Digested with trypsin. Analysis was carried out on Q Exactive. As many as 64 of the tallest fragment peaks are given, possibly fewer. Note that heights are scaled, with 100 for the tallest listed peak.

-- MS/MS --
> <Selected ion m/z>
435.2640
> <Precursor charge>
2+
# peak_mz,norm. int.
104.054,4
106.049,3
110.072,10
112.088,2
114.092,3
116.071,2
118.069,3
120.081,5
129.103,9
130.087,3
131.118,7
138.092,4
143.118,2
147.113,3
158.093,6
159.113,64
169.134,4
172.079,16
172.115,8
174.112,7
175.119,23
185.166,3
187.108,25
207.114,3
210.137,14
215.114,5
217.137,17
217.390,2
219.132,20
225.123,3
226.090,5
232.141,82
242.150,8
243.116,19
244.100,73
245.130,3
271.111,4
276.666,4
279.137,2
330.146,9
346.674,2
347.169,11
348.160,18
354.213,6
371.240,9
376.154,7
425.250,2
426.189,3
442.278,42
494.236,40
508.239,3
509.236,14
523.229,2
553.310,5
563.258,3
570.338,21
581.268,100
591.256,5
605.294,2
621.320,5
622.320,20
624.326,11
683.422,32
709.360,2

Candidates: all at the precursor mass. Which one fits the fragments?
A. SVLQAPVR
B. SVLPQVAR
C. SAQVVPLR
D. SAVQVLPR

A (SVLQAPVR). Matched b and y ion counts: 6 for A, 4 for B, 1 for C and 1 for D.

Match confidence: 99%
Peak identities:
mz,ion
112.088,R-NH3 immonium
158.093,y1-NH3
159.113,a2
175.119,y1
187.108,b2
354.213,y3-NH3
371.240,y3
425.250,y4-NH3
442.278,y4
553.310,y5-NH3
570.338,y5
683.422,y6